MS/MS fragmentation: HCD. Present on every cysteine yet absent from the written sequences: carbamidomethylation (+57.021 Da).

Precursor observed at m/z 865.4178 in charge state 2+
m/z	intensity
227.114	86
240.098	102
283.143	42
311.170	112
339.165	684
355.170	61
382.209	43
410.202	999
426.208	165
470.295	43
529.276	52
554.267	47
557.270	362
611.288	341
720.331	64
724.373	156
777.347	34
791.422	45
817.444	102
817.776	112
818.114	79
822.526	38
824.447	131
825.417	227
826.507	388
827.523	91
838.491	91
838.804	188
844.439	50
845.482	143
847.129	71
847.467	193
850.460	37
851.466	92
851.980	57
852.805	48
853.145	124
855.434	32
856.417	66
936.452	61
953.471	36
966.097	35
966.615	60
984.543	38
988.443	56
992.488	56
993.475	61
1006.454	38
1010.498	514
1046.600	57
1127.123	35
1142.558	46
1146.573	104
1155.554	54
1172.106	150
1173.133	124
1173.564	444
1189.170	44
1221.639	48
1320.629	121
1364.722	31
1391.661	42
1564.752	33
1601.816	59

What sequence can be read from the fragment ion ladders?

The neutral mass is 1728.821 Da for the 2+ precursor at m/z 865.4178.

The y series goes from the C-terminus, and its starting value is water plus a proton (19.018):
y2 227.114: +208.096 = maybe A + H; order not shown
y3 355.170: +128.056 = Q
y4 426.208: +71.038 = A
y5 554.267: +128.059 = Q
y6 611.288: +57.021 = G
y7 724.373: +113.085 = L/I
y8 825.417: +101.044 = T
y9 953.471: +128.054 = Q
y10 1010.498: +57.027 = G
y11 1173.564: +163.066 = Y
y12 1320.629: +147.065 = F
y13 1391.661: +71.032 = A
Difference between MH+ and the last y ion: 338.17 = a gap, not read here

Reading the b ions from the N-terminus, with a proton (1.007) as the start:
b? 240.098: +239.091 = a gap, not read here
b? 339.165: +99.067 = V
b? 410.202: +71.037 = A
b? 557.270: +147.068 = F
b? 720.331: +163.061 = Y
b? 777.347: +57.016 = G
b? 1006.454: +229.107 = maybe Q + T; order not shown

Result: <gap 239.091>VAFYGQTLGQAQ<gap 208.096>, incomplete where a mass is shown. Leu and Ile weigh the same, so both are written L.

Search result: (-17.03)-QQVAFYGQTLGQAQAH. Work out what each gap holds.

(-17.03)-QQ accounts for the 239.091 gap (calc. 239.091).
AH accounts for the 208.096 gap (calc. 208.096).
Total: 1728.822 Da calculated, 1728.821 Da from the precursor.

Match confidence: confident
Fragment assignments: 410.202: b4 | 339.165: b3 | 1010.498: y10 | 1173.564: y11 | 557.270: b5 | 611.288: y6 | 825.417: y8 | 426.208: y4 | 724.373: y7 | 1320.629: y12 | 311.170: a3 | 240.098: b2 | 227.114: y2 | 856.417: parent-H2O++ | 720.331: b6 | 355.170: y3 | 936.452: y9-NH3 | 993.475: y10-NH3 | 988.443: b9-H2O | 992.488: y10-H2O | 1155.554: y11-H2O | 529.276: a5 | 554.267: y5 | 382.209: a4 | 1391.661: y13 | 1006.454: b9 | 953.471: y9 | 777.347: b7